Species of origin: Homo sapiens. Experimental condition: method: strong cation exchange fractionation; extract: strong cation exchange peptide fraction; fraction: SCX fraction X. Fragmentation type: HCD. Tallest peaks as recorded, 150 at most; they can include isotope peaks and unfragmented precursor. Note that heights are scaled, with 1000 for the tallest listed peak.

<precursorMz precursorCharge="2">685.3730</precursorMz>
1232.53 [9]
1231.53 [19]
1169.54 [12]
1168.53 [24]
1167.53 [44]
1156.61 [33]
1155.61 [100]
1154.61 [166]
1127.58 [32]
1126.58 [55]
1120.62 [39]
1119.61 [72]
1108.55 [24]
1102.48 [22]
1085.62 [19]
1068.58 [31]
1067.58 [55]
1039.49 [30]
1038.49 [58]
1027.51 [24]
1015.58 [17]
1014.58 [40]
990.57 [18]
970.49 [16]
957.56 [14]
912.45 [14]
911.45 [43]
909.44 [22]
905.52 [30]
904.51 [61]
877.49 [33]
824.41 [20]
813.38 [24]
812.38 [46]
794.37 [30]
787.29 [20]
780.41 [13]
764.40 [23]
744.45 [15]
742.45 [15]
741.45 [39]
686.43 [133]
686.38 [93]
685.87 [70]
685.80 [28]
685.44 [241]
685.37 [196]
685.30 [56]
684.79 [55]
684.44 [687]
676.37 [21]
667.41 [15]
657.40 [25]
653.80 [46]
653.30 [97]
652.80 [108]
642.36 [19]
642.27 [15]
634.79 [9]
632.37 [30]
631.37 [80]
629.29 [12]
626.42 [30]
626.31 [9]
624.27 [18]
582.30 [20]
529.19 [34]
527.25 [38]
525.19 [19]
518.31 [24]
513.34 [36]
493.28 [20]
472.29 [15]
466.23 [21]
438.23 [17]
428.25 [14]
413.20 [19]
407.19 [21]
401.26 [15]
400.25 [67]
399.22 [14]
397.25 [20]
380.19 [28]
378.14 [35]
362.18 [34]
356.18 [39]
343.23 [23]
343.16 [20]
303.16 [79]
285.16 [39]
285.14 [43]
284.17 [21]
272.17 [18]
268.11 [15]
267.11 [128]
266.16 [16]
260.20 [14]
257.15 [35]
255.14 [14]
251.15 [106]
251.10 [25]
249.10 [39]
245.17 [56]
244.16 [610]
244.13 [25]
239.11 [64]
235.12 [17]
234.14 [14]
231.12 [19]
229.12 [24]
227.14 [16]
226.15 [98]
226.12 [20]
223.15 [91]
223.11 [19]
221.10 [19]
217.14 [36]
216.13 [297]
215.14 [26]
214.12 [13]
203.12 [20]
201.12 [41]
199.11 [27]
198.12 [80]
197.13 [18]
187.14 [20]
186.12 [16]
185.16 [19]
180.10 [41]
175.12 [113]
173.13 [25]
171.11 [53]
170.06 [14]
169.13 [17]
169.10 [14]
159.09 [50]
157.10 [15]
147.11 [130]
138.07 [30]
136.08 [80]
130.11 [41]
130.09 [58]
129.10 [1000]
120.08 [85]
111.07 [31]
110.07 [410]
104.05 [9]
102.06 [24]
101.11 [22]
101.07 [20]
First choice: SKSYYDILGVPK (very high)
PTMs: none
Mass error: +1.8 ppm
From protein: DnaJ homolog subfamily B member 9 (DNAJB9, Q9UBS3)
Species: Homo sapiens
Observed mass: 1368.731 Da
Ion assignments: 101.11 = Imm-K; 129.10 = y1-H2O; 130.09 = y1-NH3; 130.11 = y1-H2O isotope; 136.08 = Imm-Y; 147.11 = y1; 198.12 = b2-H2O; 199.11 = b2-NH3; 216.13 = b2; 217.14 = b2 isotope; 226.15 = y2-H2O; 227.14 = y2-NH3; 244.16 = y2; 245.17 = y2 isotope; 285.16 = b3-H2O; 303.16 = b3; 343.23 = y3; 399.22 = internal DILG; 400.25 = y4; 401.26 = y4 isotope; 438.23 = a4; 466.23 = b4; 513.34 = y5; 529.19 = internal SYYD; 626.42 = y6; 629.29 = b5; 676.37 = prec-H2O^2; 685.37 = prec^2; 685.87 = prec^2 isotope; 741.45 = y7; 742.45 = y7 isotope; 904.51 = y8; 905.52 = y8 isotope; 970.49 = b8; 1027.51 = b9; 1067.58 = y9; 1068.58 = y9 isotope; 1126.58 = b10; 1127.58 = b10 isotope; 1154.61 = y10; 1155.61 = y10 isotope; 1156.61 = y10 2nd isotope